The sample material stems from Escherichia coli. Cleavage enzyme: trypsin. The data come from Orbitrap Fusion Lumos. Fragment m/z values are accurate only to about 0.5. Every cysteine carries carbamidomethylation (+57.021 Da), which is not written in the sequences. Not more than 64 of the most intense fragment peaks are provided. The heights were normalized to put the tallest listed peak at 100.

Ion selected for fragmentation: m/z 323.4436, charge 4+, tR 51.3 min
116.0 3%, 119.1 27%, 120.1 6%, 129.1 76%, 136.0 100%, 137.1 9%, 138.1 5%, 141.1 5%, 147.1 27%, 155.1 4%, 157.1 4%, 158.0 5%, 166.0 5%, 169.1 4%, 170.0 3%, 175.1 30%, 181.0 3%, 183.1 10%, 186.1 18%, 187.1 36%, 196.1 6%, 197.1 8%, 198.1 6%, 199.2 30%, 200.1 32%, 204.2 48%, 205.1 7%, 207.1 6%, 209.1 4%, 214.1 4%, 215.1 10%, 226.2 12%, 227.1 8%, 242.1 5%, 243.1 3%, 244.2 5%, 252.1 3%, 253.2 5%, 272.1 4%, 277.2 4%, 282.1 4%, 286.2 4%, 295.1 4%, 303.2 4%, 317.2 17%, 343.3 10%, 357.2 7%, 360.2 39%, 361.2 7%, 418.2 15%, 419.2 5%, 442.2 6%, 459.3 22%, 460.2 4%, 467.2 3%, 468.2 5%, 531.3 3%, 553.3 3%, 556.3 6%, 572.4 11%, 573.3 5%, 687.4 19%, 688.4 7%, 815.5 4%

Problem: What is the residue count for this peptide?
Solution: Number of residues: 11.

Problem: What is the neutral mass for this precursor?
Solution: 1289.745 Da [(m/z − 1.00728) × 4].

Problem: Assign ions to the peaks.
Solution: 136.0 [immonium Y], 157.1 [y1-H2O+], 158.0 [y1-NH3+], 175.1 [y1+], 207.1 [a2+], 303.2 [y2+], 343.3 [y3-NH3+], 360.2 [y3+ or b6++], 442.2 [y4-NH3+], 459.3 [y4+], 460.2 [y4+ M+1], 572.4 [y5+], 573.3 [y5+ M+1], 687.4 [y6+], 688.4 [y6+ M+1], 815.5 [y7+]

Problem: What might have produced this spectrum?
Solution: YAQIKDIVGKR, probability 0.99